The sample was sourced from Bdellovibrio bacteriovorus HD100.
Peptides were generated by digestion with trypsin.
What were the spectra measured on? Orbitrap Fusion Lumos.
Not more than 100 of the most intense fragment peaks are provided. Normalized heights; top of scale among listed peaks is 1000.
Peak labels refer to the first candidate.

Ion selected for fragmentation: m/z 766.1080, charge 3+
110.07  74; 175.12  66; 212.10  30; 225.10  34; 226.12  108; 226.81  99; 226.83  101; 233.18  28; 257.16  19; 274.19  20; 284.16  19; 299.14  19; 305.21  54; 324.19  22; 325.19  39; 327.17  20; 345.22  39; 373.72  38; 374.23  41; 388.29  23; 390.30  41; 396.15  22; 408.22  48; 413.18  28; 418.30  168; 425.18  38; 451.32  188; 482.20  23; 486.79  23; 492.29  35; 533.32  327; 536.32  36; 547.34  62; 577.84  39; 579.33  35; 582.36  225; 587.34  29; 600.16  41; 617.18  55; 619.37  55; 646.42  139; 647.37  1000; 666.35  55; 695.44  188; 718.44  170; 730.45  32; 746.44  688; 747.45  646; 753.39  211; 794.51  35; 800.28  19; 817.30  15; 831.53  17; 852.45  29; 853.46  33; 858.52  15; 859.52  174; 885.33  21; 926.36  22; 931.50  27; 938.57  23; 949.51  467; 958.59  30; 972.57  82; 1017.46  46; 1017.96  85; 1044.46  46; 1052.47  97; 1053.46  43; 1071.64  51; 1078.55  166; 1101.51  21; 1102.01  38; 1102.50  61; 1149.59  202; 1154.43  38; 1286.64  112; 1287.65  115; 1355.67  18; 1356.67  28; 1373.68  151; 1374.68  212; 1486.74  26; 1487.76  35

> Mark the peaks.
305.21 [whole tag], 325.19 [int. PQV], 327.17 [int. TPQ], 390.30 [a1], 418.30 [b1], 451.32 [y1], 547.34 [b2], 582.36 [y2], 646.42 [b3], 695.44 [y3], 747.45 [b4], 794.51 [y4], 931.50 [y15-NH3 2+], 938.57 [y6], 972.57 [b6], 1071.64 [b7]

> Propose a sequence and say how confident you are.
[TMTpro]-LEVTPQVTADGSVIMK[TMTpro] - 99%